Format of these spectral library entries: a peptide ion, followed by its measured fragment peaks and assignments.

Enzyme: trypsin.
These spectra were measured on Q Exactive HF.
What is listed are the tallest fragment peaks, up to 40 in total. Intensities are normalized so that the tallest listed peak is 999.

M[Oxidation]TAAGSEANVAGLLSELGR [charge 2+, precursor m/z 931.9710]
| 175.12 | 532 | "y1"
| 185.16 | 112 |
| 201.12 | 116 | "internal-LS"
| 232.14 | 287 | "y2"
| 249.09 | 999 | "b2"
| 276.10 | 60 |
| 320.13 | 364 | "b3"
| 345.22 | 316 | "y3"
| 391.16 | 193 | "b4"
| 474.26 | 202 | "y4"
| 545.30 | 231 |
| 658.38 | 274 |
| 828.49 | 224 |
| 915.52 | 970 | "y9"
| 1014.59 | 138 | "y10"
| 1128.64 | 321 | "y11"
| 1199.67 | 582 | "y12"
| 1328.71 | 221 | "y13"
| 1415.74 | 106 | "y14"
| 1472.76 | 451 | "y15"
| 1543.79 | 255 | "y16"
Certainty: 99%